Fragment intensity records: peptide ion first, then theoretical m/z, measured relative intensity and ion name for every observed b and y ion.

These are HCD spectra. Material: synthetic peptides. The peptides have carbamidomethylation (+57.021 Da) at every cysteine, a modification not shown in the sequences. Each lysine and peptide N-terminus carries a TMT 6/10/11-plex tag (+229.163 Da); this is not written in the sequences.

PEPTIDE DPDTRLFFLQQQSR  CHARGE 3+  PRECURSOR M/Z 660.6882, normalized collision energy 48
345.1971 [999] (b1)
557.2769 [529] (b3)
175.1190 [340] (y1)
906.4792 [120] (y7)
759.4108 [110] (y6)
442.2499 [100] (b2)
646.3267 [100] (y5)
262.1510 [90] (y2)
390.2096 [80] (y3)
407.7165 [80] (b5^2)
712.3939 [80] (y11^2)
1053.5476 [80] (y8)
518.2681 [60] (y4)
537.7927 [60] (b7^2)
611.3269 [60] (b8^2)
658.3245 [40] (b4)
1166.6317 [40] (y9)
464.2585 [30] (b6^2)
667.8690 [20] (b9^2)

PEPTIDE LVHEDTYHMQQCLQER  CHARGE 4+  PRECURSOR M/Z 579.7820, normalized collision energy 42
442.3227 [999] (b2)
343.2543 [769] (b1)
412.2292 [559] (b5^2)
175.1190 [430] (y1)
462.7531 [320] (b6^2)
290.1944 [250] (b3^2)
705.3348 [220] (y5)
545.3042 [210] (y4)
432.2201 [200] (y3)
579.3816 [200] (b3)
833.3934 [170] (y6)
354.7157 [150] (b4^2)
961.4520 [140] (y7)
304.1616 [120] (y2)
823.4511 [120] (b5)
1087.5621 [120] (b7)
612.8141 [100] (b8^2)
544.2847 [80] (b7^2)
924.4988 [80] (b6)
1092.4924 [80] (y8)
708.4242 [60] (b4)
742.3637 [30] (b10^2)
495.2449 [20] (b10^3)

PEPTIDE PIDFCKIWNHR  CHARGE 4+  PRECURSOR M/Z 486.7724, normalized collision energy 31
555.3340 [999] (b3)
610.3491 [869] (b6^2)
612.3001 [769] (y4)
541.8246 [470] (y6^2)
621.8400 [420] (y7^2)
426.2208 [390] (y3)
440.3070 [300] (b2)
666.8911 [290] (b7^2)
725.3842 [270] (y5)
702.4024 [220] (b4)
695.3742 [170] (y8^2)
175.1190 [150] (y1)
312.1779 [90] (y2)
752.8877 [90] (y9^2)
306.6537 [70] (y4^2)
363.1957 [50] (y5^2)
463.9185 [50] (y8^3)
414.8958 [30] (y7^3)
156.5926 [20] (y2^2)
327.2230 [20] (b1)
759.9308 [20] (b8^2)
816.9523 [20] (b9^2)
862.4330 [20] (b5)
213.6140 [10] (y3^2)
502.2609 [10] (y9^3)

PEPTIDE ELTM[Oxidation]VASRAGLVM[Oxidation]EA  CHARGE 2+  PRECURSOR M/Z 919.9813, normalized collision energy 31
359.2128 [999] (b1)
472.2969 [571] (b2)
573.3445 [428] (b3)
737.4185 [428] (b12^2)
366.1329 [285] (y3)
875.4575 [285] (b14^2)
687.8843 [143] (b11^2)
720.3799 [143] (b4)
810.9362 [143] (b13^2)
819.4484 [143] (b5)
890.4855 [143] (b6)
1020.5143 [143] (y10)